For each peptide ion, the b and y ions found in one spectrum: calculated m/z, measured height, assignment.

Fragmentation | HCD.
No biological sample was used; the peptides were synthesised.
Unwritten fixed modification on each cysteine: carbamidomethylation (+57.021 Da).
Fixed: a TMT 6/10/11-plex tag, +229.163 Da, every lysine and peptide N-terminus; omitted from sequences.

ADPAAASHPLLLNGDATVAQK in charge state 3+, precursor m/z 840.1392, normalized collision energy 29
376.276	100	y1
416.234	100	b2
475.748	67	b8++
504.334	33	y2
524.275	17	b9++
566.812	33	y9++
575.371	67	y3
580.817	100	b10++
637.359	83	b11++
655.361	17	b5
674.440	33	y4
693.901	33	b12++
726.398	50	b6
775.488	17	y5
813.430	83	b7
836.946	17	b15++
846.525	33	y6
950.489	67	b8
961.552	17	y7
972.523	17	b18++
1018.573	67	y8
1072.071	17	b20++
1132.616	67	y9
1245.700	50	y10
1358.784	17	y11

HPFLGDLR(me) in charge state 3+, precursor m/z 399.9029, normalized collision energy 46
184.118	12	b1++
189.135	51	y1
232.645	2	b2++
302.219	92	y2
367.229	100	b1
417.246	1	y3
464.282	1	b2
474.267	5	y4
587.351	3	y5
734.420	1	y6

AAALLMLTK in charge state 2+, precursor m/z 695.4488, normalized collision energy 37
301.207	48	b1
372.244	54	b2
376.276	46	y1
443.282	92	b3
477.323	54	y2
556.366	100	b4
590.407	44	y3
669.450	91	b5
721.448	59	y4
800.490	60	b6
834.532	52	y5
913.574	29	b7
947.616	30	y6
1014.622	12	b8
1018.653	24	y7
1089.690	24	y8

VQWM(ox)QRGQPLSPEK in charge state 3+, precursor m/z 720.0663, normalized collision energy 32
301.689	14	y3++
329.239	59	b1
345.205	8	y4++
376.276	47	y1
450.274	26	y6++
457.297	40	b2
505.318	10	y2
537.789	18	b6++
566.300	9	b7++
602.371	100	y3
630.329	32	b8++
643.377	18	b3
684.893	18	y10++
689.403	88	y4
735.398	23	b10++
758.411	8	y11++
778.914	26	b11++
790.412	10	b4
802.487	13	y5
851.451	11	y12++
891.962	11	b13++
899.540	49	y6
915.480	33	y13++
1084.620	12	y8